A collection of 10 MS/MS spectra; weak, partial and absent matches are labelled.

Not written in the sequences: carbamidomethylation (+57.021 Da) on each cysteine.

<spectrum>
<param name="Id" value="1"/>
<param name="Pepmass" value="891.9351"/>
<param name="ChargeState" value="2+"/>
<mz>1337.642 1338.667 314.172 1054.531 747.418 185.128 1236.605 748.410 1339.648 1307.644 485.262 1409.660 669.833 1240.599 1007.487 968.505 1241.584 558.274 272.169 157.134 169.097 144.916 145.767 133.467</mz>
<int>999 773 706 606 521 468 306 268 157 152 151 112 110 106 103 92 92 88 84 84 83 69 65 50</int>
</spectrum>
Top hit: unidentified

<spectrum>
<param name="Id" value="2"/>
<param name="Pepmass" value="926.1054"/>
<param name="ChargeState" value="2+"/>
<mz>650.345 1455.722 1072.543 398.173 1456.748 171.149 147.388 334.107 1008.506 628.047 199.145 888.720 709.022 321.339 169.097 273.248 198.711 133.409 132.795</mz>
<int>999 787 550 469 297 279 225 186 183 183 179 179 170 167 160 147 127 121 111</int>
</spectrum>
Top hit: unknown

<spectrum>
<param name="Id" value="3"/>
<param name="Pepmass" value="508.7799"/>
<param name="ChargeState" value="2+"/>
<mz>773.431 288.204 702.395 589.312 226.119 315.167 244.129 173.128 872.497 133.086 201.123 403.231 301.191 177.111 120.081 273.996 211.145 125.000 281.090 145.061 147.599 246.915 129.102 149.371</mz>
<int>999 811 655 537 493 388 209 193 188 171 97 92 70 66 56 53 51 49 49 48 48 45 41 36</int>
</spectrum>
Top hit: AATALDWLR
Confidence in the match: medium
Not ruled out: AATALWDLR (very low)
Fragment assignments for the first candidate:
* 288.20 = y2
* 589.31 = y4
* 702.40 = y5
* 773.43 = y6
* 244.13 = b3
* 315.17 = b4
* 226.12 = b3-H2O

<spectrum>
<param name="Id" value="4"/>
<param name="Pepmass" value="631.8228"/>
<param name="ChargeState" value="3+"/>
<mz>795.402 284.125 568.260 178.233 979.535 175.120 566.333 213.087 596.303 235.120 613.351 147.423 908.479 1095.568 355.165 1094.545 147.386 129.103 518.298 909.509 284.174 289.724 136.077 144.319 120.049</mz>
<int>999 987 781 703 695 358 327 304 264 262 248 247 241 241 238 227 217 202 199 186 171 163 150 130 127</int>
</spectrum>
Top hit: no confident match

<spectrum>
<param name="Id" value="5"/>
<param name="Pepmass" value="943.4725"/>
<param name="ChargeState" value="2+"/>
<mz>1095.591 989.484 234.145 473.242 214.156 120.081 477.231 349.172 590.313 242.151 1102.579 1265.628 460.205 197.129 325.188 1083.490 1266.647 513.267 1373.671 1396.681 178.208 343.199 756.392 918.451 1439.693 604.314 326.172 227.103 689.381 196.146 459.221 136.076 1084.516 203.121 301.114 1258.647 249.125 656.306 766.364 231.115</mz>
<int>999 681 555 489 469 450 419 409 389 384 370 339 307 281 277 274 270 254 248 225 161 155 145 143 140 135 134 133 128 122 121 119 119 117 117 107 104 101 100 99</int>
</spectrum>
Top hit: none found

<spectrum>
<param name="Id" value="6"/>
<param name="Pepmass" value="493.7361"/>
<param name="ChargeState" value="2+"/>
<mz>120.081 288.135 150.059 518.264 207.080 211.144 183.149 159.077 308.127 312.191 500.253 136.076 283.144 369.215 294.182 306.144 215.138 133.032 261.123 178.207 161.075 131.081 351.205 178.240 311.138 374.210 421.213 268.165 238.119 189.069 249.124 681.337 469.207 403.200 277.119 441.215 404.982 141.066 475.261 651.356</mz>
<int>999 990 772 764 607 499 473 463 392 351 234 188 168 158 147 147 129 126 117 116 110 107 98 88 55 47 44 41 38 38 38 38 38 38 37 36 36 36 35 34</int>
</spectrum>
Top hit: unassigned

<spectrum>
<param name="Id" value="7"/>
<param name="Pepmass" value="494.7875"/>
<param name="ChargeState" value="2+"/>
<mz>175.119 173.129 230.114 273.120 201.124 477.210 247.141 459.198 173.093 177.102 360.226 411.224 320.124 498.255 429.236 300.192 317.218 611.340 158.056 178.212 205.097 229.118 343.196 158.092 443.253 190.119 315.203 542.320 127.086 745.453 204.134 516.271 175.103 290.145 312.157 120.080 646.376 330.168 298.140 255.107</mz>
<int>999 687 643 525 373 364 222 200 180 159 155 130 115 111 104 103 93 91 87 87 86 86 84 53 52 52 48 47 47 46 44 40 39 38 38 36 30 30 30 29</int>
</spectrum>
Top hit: unassigned

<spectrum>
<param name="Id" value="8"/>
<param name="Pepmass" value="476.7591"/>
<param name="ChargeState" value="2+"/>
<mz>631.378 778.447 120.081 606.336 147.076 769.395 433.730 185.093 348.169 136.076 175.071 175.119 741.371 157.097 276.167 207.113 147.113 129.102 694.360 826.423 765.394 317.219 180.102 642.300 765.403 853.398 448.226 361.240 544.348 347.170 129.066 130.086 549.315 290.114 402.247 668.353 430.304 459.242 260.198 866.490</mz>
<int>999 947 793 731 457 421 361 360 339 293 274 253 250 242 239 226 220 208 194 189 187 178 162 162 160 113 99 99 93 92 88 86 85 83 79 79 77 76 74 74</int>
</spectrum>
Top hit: SSFSNLGIK
Confidence in the match: high
Fragment assignments:
* 147.11 = y1
* 260.20 = y2
* 317.22 = y3
* 430.30 = y4
* 544.35 = y5
* 631.38 = y6
* 778.45 = y7
* 175.07 = b2
* 129.10 = y1-H2O
* 130.09 = y1-NH3
* 147.08 = a2
* 120.08 = F immonium

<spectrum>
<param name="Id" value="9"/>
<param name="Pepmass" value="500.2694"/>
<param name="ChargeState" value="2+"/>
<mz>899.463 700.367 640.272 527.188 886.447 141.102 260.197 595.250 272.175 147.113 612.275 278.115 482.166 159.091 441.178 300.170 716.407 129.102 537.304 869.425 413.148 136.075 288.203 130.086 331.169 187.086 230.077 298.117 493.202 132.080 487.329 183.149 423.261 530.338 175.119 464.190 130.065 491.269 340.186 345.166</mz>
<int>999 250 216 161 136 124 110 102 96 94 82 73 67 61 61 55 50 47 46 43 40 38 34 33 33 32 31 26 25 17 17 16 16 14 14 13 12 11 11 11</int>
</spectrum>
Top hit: LWYNYLK
Confidence in the match: medium
Not ruled out: IWYNYIK (very low)
Fragment assignments for the first candidate:
* 147.11 = y1
* 260.20 = y2
* 423.26 = y3
* 537.30 = y4
* 700.37 = y5
* 886.45 = y6
* 300.17 = b2
* 129.10 = y1-H2O
* 130.09 = y1-NH3
* 869.43 = y6-NH3
* 272.18 = a2
* 491.27 = p-H2O²⁺
* 441.18 = int. YNY
* 464.19 = int. WYN
* 136.08 = Y immonium
* 159.09 = W immonium

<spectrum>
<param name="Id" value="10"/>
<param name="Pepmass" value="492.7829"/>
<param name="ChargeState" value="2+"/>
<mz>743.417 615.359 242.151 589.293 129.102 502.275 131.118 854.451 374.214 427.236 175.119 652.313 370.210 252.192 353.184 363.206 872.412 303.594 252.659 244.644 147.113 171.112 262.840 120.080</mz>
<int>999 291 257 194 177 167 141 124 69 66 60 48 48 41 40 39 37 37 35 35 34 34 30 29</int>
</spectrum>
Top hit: LQQLQAQR
Confidence in the match: fairly high
Fragment assignments:
* 175.12 = y1
* 374.21 = y3
* 502.28 = y4
* 615.36 = y5
* 743.42 = y6
* 242.15 = b2
* 370.21 = b3
* 854.45 = y7-NH3
* 353.18 = b3-NH3

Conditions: Species listed for the study: Spodoptera frugiperda and Trichoplusia ni. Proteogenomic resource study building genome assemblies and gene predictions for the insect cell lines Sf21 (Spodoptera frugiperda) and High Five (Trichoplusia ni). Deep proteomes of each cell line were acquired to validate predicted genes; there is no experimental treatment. Digestion was done with trypsin. Note that fragments of known charge are reported as if singly charged.